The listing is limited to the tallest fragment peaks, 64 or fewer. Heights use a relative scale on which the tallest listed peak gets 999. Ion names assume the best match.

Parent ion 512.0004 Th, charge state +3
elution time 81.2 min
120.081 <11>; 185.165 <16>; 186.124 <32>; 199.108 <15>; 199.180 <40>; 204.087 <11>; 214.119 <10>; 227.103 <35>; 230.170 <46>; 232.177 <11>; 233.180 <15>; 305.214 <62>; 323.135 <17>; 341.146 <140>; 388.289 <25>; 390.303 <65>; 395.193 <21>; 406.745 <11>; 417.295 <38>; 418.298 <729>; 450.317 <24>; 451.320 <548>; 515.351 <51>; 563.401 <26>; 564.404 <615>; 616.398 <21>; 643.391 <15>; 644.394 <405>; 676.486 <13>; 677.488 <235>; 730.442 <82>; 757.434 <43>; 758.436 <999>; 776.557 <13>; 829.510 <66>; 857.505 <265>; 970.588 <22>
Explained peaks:
m/z 451.320: y1 +K[+304.2071]
m/z 564.404: y2 +L
m/z 677.488: y3 +L
m/z 776.557: y4 +V
m/z 418.298: b1 +[+304.2071]-L
m/z 515.351: b2 +P
m/z 644.394: b3 +E
m/z 758.436: b4 +N
m/z 857.505: b5 +V
m/z 970.588: b6 +L
m/z 390.303: a1
m/z 616.398: a3
m/z 730.442: a4
m/z 829.510: a5
m/z 186.124: NV-CO internal
m/z 199.108: PE-CO internal
m/z 214.119: NV internal
m/z 227.103: PE internal
m/z 323.135: PEN-H2O internal
m/z 341.146: PEN internal
m/z 305.214: intact tag
Shortlist: {"[+304.2071]-LPENVLLK[+304.2071]": "99%"}
Modified residues: a TMTpro tag on the N-terminus and a TMTpro tag on K8
Formula: C59[13C]14H126N12[15N]4O18
Theoretical neutral mass: 1532.9787 Da
Mass error: +0.4 ppm
Bonds covered: 7 of 7
From protein: Geranylgeranyl transferase type-2 subunit alpha (Rabggta, Q08602)
Position in protein: 203-210
Species: Rattus norvegicus
Measured neutral mass: 1532.979 Da
Order taken from the database: none

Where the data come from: Sample origin: Rattus norvegicus. Recorded for this sample: material: hippocampus; time: young adult (8 weeks old at start); tmt mix: ethanol gavage and water gavage rats; fraction: 12. Proteolysis: trypsin. What were the spectra measured on? Q Exactive HF.